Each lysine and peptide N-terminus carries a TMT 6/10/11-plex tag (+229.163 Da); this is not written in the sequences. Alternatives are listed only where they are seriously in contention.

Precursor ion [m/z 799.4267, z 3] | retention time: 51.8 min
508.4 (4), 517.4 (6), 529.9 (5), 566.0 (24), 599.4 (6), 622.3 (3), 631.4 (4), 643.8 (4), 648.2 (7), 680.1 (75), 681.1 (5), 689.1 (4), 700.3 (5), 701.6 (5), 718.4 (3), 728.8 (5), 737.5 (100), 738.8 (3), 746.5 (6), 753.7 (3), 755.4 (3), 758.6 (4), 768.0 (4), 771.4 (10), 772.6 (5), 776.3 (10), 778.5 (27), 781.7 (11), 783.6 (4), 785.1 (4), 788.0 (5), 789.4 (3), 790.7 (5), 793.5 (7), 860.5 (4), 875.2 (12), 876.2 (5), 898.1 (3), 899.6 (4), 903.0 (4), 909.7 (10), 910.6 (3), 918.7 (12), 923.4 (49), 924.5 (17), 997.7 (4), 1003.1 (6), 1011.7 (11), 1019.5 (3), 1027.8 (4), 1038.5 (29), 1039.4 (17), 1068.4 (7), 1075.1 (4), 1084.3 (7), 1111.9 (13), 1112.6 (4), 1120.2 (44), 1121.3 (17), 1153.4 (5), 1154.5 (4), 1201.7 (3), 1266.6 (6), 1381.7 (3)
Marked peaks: y5 at 648.2, y6 at 776.3, y7 at 923.4, y8 at 1038.5, y9 at 1153.4, y10 at 1266.6, y11 at 1381.7, y14(2+) at 899.6, b3 at 599.4, b4 at 746.5, b7(2+) at 566.0, b8(2+) at 622.3, b9(2+) at 680.1, b10(2+) at 737.5, b12(2+) at 875.2, b13(2+) at 918.7, b14(2+) at 1011.7, b16(2+) at 1111.9, b6-18 at 997.7, b7-18 at 1112.6, b13-18(2+) at 909.7, y7 isotope at 924.5, y8 isotope at 1039.4, y9 isotope at 1154.5
Likeliest peptide: LQQFLRDLDDFQSWLSR, probability 99%
Theoretical neutral mass: 2395.2487 Da
Error: +4.0 ppm
Explained intensity: 61%
From protein: Spectrin beta chain, non-erythrocytic 1 (SPTBN1, Q01082)
Taxon: Homo sapiens

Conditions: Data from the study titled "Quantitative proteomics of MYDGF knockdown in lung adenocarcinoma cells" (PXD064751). The biological material was derived from Homo sapiens. The study examines which biological processes MYDGF regulates in lung cells, following its identification as a candidate regulator in EGFR wild-type lung adenocarcinoma. Cells from a normal lung fibroblast line, an EGFR wild-type and an EGFR-mutant adenocarcinoma line were treated with control or MYDGF siRNA and compared by TMT 6-plex proteomics. All six runs are strong cation exchange fractions of one pooled TMT mix. Enzyme: trypsin. Recorded with CID fragmentation (instrument: Orbitrap Fusion Lumos). Expect fragment mass errors of up to 0.5 m/z.